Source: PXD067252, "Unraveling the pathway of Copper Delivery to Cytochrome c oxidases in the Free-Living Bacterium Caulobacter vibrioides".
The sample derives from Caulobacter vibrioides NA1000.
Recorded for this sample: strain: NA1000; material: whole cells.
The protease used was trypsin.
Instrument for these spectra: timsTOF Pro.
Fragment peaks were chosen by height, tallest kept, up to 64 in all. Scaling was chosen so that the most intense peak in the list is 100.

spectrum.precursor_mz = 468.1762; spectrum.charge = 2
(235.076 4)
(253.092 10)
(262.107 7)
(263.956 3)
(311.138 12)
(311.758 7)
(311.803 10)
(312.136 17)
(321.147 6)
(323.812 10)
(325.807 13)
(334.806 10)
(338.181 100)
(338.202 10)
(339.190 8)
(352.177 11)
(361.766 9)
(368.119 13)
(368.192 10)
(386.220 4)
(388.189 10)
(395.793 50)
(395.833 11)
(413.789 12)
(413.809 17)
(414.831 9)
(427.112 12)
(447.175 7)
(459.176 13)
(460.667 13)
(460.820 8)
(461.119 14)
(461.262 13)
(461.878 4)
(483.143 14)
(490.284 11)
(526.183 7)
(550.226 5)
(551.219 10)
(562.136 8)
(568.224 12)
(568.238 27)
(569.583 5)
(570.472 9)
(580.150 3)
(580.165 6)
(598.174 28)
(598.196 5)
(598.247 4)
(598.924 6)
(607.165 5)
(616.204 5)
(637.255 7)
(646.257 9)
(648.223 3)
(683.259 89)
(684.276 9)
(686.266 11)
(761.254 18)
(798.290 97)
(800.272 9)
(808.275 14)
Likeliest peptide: HDDDDYR (confidence 0.99)
Mods: none | Molecular formula: C37H50N12O17 | Calculated mass: 934.3417 Da | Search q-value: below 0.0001 | Taxon: Caulobacter vibrioides
Interpreted peaks:
| m/z | ion |
|---|---|
| 253.092 | b2 |
| 338.181 | y2 |
| 368.119 | b3 |
| 459.176 | precursor-H2O++ |
| 483.143 | b4 |
| 550.226 | y4-H2O |
| 551.219 | y4-NH3 |
| 568.238 | y4 |
| 580.165 | b5-H2O |
| 598.174 | b5 |
| 683.259 | y5 |
| 798.290 | y6 |